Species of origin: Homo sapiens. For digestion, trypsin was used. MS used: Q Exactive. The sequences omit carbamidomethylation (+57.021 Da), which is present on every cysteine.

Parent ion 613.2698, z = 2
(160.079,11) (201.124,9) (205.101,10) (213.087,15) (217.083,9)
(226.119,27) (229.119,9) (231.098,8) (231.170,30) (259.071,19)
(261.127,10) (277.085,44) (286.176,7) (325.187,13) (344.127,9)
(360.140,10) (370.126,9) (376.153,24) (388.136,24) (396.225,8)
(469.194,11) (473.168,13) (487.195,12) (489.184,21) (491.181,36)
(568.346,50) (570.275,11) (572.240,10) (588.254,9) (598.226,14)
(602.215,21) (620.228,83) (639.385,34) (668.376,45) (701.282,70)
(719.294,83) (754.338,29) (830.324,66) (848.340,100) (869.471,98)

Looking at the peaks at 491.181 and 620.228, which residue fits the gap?
The gap amounts to 129.047; the matching residue is glutamate (E) at residue mass 129.043.

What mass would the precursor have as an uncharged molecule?
(m/z − 1.00728) × 2 = 1224.525 Da.

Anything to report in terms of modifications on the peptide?
Modified: yes (oxidation on M8).

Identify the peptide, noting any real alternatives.
- MTEEEVEM[Oxidation]LV [very strong]

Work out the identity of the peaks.
231.170 (y2) | 491.181 (b4) | 620.228 (b5) | 719.294 (b6) | 848.340 (b7) | 344.127 (b3-18) | 473.168 (b4-18) | 602.215 (b5-18) | 701.282 (b6-18) | 830.324 (b7-18) | 205.101 (a2) | 201.124 (internal EV-28) | 213.087 (internal TE-18) | 229.119 (internal EV) | 231.098 (internal TE) | 261.127 (internal M[Oxidation]L) | 277.085 (internal EM[Oxidation]) | 360.140 (internal TEE) | 370.126 (internal EEE-18) | 376.153 (internal VEM[Oxidation]) | 388.136 (internal EEE) | 489.184 (internal TEEE)

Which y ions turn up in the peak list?
y2.

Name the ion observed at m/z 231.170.
The peak at m/z 231.170 comes from y2, that is, the last 2 residues (LV), charge 1+.

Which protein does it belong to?
Myosin light polypeptide 6 (MYL6, P60660), residues 120 to 129.